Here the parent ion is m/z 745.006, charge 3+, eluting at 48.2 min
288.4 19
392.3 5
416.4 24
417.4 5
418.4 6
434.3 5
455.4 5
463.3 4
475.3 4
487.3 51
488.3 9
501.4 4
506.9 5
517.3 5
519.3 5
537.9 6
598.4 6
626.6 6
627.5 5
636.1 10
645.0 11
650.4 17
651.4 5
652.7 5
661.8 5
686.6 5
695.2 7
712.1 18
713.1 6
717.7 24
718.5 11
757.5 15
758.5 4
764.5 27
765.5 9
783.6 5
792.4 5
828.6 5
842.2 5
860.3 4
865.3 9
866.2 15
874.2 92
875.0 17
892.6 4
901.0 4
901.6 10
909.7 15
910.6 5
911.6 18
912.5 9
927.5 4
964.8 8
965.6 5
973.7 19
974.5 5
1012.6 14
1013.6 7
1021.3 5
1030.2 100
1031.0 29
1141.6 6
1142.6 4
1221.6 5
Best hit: (itraq8)-SAYDSTM(diox)ETM(ox)NYAQIR (90%)
PTMs: an iTRAQ 8-plex tag on the N-terminus, dioxidation on M7 and oxidation on M10; Explained intensity: 63%; Bonds covered: 13 of 15; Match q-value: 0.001; Protein: ATP-citrate synthase (Acly, P16638); Protein positions: 576-591; Observed mass: 2231.996 Da
Fragment assignments:
ion	m/z
y2	288.4
y3	416.4
y4	487.3
y5	650.4
y6	764.5
y7	911.6
y8	1012.6
y8++	506.9
y9	1141.6
b1	392.3
b2	463.3
b3	626.6
b5	828.6
b8	1221.6
b12++	874.2
b13++	909.7
b14++	973.7
b15++	1030.2
a3	598.4
a6	901.6
y3 isotope	417.4
y4 isotope	488.3
y5 isotope	651.4
y6 isotope	765.5
y7 isotope	912.5
y8 isotope	1013.6
y9 isotope	1142.6

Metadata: The sample originates from Rattus rattus. Sample conditions: material: INS-1E insulinoma cells; strain: INS-1E. Digestion of the proteins employed trypsin. Instrument: LTQ Orbitrap Velos, CID. Fragments were measured at unit resolution, so match them within 0.5 m/z.